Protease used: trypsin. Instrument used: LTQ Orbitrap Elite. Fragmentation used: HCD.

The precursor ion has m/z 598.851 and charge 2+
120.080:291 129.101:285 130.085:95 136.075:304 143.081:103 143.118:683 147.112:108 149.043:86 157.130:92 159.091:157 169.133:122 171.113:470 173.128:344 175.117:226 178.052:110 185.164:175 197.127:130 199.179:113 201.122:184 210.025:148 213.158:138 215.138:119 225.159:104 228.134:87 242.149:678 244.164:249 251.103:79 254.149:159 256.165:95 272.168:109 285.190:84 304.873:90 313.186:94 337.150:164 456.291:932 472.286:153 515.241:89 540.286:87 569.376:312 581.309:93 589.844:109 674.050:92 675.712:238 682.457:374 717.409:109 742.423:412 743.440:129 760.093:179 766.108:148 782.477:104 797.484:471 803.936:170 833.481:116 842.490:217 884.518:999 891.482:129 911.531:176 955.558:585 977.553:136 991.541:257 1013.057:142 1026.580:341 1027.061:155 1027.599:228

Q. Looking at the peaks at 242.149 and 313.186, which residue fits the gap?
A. A difference of 71.037 is observed; it matches alanine (A), residue mass 71.037.

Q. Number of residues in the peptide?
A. Its length is 12 residues.

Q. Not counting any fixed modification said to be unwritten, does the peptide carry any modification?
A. No, none to report.

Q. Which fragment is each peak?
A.
mz,ion
175.117,y(1)
456.291,y(4)
569.376,y(5)
682.457,y(6)
797.484,y(7)
884.518,y(8)
955.558,y(9)
1026.580,y(10)
171.113,b(2)
242.149,b(3)
313.186,b(4)
515.241,b(6)
891.482,b(10)-H2O
143.118,a(2)
285.190,a(4)
589.844,p-H2O++
143.081,int AA
256.165,int LAA

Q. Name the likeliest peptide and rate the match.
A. GLAASDLIPAIR, very high, 99%

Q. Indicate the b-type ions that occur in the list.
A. b2, b3, b4 and b6.

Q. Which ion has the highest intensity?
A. That peak, m/z 884.518, is y(8): the last 8 residues (SDLIPAIR), charge 1+.

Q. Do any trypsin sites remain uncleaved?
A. None present.